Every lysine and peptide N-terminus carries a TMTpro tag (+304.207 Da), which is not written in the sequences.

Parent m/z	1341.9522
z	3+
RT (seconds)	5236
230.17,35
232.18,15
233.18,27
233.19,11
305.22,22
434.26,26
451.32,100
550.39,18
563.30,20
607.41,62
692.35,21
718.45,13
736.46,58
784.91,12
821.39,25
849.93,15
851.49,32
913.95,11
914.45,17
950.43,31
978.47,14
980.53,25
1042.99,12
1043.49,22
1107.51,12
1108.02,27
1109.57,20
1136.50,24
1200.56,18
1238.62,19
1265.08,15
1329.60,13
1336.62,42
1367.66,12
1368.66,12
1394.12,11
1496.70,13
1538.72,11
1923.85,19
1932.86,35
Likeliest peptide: EEEEEGEKEEEEEGQEEEEEEDEGVK 99%
PTMs: only the fixed ones | Calculated monoisotopic mass: 4022.8069 Da | Mass error: +6.9 ppm | Species: Mus musculus
Marked peaks: 451.32 [y1], 550.39 [y2], 607.41 [y3], 736.46 [y4], 851.49 [y5], 980.53 [y6], 1109.57 [y7], 1238.62 [y8], 1367.66 [y9], 1496.70 [y10], 434.26 [b1], 563.30 [b2], 692.35 [b3], 821.39 [b4], 950.43 [b5], 1136.50 [b7], 784.91 [b8^2+], 913.95 [b10^2+], 978.47 [b11^2+], 1042.99 [b12^2+], 1107.51 [b13^2+], 718.45 [y4-18], 305.22 [intact tag], 914.45 [b10^2+ 13C], 1043.49 [b12^2+ 13C], 1108.02 [b13^2+ 13C], 1368.66 [y9 13C]

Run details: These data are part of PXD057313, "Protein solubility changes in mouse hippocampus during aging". This one is from Mus musculus. Conditions of this sample: run type: fraction series; material: hippocampus; fraction: 9. Cleaved with trypsin. The measurements used Orbitrap Exploris 480 as the mass spectrometer and HCD for fragmentation.